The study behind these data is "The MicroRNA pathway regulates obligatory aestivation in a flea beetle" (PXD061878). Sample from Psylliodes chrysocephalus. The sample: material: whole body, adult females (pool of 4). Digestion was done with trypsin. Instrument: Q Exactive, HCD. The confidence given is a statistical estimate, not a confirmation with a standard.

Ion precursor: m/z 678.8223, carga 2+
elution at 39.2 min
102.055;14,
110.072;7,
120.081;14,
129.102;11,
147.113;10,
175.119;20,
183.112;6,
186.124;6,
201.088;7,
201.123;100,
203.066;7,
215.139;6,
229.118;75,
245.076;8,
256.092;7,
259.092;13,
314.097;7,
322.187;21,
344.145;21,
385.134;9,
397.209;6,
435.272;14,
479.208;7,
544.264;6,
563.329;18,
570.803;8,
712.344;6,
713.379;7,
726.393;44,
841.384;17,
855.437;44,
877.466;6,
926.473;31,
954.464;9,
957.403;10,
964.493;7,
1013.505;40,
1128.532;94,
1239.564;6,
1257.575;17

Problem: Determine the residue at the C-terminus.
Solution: Arginine, i.e. R.

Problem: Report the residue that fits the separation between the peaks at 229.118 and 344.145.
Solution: The spacing comes out at 115.027. That corresponds to aspartate (D), residue mass 115.027.

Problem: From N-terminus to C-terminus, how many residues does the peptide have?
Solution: A total of 11 residues.

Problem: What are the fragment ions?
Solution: 102.055 [imm. E]; 120.081 [imm. F]; 175.119 [y1]; 201.088 [internal AE]; 201.123 [a2]; 203.066 [internal DS]; 229.118 [b2]; 245.076 [internal ED]; 322.187 [y2]; 344.145 [b3]; 435.272 [y3]; 563.329 [y4]; 726.393 [y5]; 855.437 [y6]; 926.473 [y7]; 1013.505 [y8]; 1128.532 [y9]; 1239.564 [y10-H2O]; 1257.575 [y10]

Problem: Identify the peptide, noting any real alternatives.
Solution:
  VEDSAEYQIFR | 0.99